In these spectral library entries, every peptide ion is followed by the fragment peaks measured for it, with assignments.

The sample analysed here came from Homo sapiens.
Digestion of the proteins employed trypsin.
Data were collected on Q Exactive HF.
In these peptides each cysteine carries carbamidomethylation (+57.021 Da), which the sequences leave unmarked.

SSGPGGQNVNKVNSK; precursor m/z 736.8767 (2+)
108.020=163,
129.103=232 "y1-H2O+",
137.562=153,
147.113=284 "y1+",
168.759=170,
170.947=196,
209.243=195,
234.145=713 "y2+",
348.189=762 "y3+",
447.259=325 "y4+",
575.353=236 "y5+",
612.824=241 "y12-NH3++",
621.333=772 "y12++",
621.835=999 "y12++ isotope",
641.343=745 "y13-NH3++",
641.821=170,
649.842=933 "y13++",
689.388=335 "y6+",
690.370=172,
693.869=184,
788.463=194 "y7+",
902.486=276,
1076.131=178,
1087.574=191 "y10+"
Est. probability: 99%